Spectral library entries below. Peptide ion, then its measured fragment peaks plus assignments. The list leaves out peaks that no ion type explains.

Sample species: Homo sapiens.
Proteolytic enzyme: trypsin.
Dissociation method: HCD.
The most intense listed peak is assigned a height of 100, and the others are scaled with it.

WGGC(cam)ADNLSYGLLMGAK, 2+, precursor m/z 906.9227
129.102 29 y1-18
130.086 15 y1-17
133.043 12 immonium C(cam)
136.076 17 immonium Y
147.113 36 y1
159.091 73 immonium W
218.150 15 y2
244.107 15 b2
275.080 12 int. GGC(cam)
275.171 66 y3
301.129 24 b3
406.211 62 y4
433.165 15 a4
461.158 13 b4
504.203 12 a5
519.295 40 y5
532.197 12 b5
647.223 17 b6
689.401 48 y7
744.238 17 b7-17
852.465 41 y8
857.322 15 b8-17
939.496 100 y9
1052.578 33 y10
1166.624 27 y11
1281.651 35 y12
1352.687 22 y13
Match confidence: 99%

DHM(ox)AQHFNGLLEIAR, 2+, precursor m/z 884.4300
120.081 9 immonium F
175.119 25 y1
246.156 11 y2
253.093 44 b2
336.130 17 b3-64
359.242 13 y3
400.126 19 b3
471.164 9 b4
535.229 10 b5-64
599.225 11 b5
601.364 8 y5
672.286 8 b6-64
726.389 26 y13-64^2+
758.388 15 y13^2+
771.473 12 y7
794.920 31 y14-64^2+
826.919 23 y14^2+
852.433 100 precursor-64^2+
875.422 12 precursor-18^2+
875.926 16 precursor-17^2+
1032.584 50 y9
1169.640 66 y10
1297.693 17 y11
1368.733 22 y12
1369.741 23 y12 13C
1451.772 9 y13-64
1452.768 12 y13-64 13C
Match confidence: 99%

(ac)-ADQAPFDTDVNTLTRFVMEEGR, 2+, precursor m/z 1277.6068
175.121 5 y1
229.085 5 b2
232.143 22 y2
244.095 9 int. DQ
357.144 11 b3
360.159 3 int. PFD
361.187 14 y3
428.183 9 b4
490.231 3 y4
576.238 5 int. PFDTD
621.272 5 y5
720.342 3 y6
726.875 4 y12^2+
776.409 75 y13^2+
833.924 3 y14^2+
867.413 6 y7
875.942 3 y15-17^2+
884.448 100 y15^2+
941.960 3 y16^2+
1055.510 4 y18-17^2+
1064.023 10 y18^2+
1099.545 4 y19^2+
1107.544 3 y9-17
1154.571 9 y20-18^2+
1155.065 35 y20-17^2+
1163.575 49 y20^2+
1435.718 3 y12-17
2110.025 4 y18-17
2194.046 3 b19
Match confidence: 99%